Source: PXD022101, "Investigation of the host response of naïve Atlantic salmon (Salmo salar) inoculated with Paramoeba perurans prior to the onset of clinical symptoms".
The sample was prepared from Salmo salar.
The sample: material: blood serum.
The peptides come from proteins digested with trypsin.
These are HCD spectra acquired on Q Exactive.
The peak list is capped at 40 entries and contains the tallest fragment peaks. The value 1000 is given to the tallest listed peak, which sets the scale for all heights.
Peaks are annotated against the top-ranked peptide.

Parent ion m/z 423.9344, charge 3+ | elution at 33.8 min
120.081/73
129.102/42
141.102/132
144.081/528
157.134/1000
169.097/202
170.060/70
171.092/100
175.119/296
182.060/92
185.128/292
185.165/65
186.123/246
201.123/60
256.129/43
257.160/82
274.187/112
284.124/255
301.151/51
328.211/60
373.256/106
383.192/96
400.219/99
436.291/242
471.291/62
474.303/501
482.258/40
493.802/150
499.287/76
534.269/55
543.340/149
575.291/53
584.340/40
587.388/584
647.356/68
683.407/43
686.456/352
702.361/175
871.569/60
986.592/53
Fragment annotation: y1 at 175.12, y2 at 274.19, y3 at 373.26, y4 at 474.30, y5 at 587.39, y6 at 686.46, y7 at 871.57, y7²⁺ at 436.29, y8 at 986.59, y8²⁺ at 493.80, y9²⁺ at 543.34, b2 at 185.13, b5 at 584.34, b6 at 683.41, y2-NH3 at 257.16, a2 at 157.13, internal-TV at 201.12, internal-DK[Carbamidomethyl] at 301.15, internal-VDK[Carbamidomethyl] at 400.22, internal-VDK[Carbamidomethyl]V at 499.29
Matches:
  ALVDK[Carbamidomethyl]VITVVR - 0.90
PTMs: carbamidomethylation on K5
Calculated monoisotopic mass: 1268.7816 Da
Precursor error: -0.2 ppm
Bonds covered: 9 of 10
Neutral mass: 1268.781 Da